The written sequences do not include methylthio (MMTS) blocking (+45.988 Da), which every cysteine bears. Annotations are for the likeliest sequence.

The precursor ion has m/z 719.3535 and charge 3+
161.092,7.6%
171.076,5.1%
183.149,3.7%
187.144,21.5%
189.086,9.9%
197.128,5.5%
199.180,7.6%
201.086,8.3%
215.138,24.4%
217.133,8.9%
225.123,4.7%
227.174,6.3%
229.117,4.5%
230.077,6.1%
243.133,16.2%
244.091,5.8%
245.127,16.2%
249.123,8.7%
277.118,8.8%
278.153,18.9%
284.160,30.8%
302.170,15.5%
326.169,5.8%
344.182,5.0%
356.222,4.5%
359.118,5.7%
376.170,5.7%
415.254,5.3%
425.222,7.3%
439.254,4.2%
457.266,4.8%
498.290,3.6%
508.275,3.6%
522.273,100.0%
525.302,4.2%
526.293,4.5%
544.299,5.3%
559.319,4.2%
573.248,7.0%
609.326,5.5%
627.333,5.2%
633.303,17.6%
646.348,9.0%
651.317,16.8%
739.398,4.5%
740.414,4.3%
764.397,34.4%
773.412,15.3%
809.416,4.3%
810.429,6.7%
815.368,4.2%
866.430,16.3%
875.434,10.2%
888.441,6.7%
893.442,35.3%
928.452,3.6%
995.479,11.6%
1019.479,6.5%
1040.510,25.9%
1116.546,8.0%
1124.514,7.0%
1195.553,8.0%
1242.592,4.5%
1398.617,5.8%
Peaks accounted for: 278.153 [y2 +MK], 425.222 [y3 +F], 522.273 [y4 +P], 651.317 [y5 +E], 764.397 [y6 +L], 893.442 [y7 +E], 1040.510 [y8 +F], 1398.617 [y11 +DNE], 189.086 [b2 +ST], 302.170 [b3 +I], 415.254 [b4 +L], 544.299 [b5 +E], 1116.546 [b10], 633.303 [y5-H2O], 875.434 [y7-H2O], 171.076 [b2-H2O], 284.160 [b3-H2O], 627.333 [b6-H2O], 740.414 [b7-H2O], 161.092 [a2], 187.144 [int. TI-CO], 197.128 [int. TI-H2O], 199.180 [int. IL-CO], 215.138 [int. TI], 217.133 [int. PF-CO], 225.123 [int. LE-H2O], 227.174 [int. IL], 229.117 [int. LD], 230.077 [int. DN], 243.133 [int. LE], 244.091 [int. NE], 245.127 [int. PF], 249.123 [int. EF-CO], 277.118 [int. EF], 326.169 [int. LET-H2O], 344.182 [int. LET], 359.118 [int. DNE], 376.170 [int. PFM], 457.266 [int. TILE]
Candidate sequences:
* STILETLDNEFELEPFMK | confident, 99%
Mods: none
Molecular formula: C97H150N20O33S
Mass error: -0.4 ppm
Bonds covered: 12 of 17
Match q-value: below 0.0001
Protein: eIF-2-alpha kinase activator GCN1 (GCN1, P33892)
Taxon: Saccharomyces cerevisiae
Measured neutral mass: 2155.039 Da
Stretches of unproven order: S1-T2, T6-L7, D8-E10, M17-K18

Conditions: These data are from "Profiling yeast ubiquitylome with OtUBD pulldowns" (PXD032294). Taxon: Saccharomyces cerevisiae. Digestion protease: trypsin. Spectra were acquired on Q Exactive.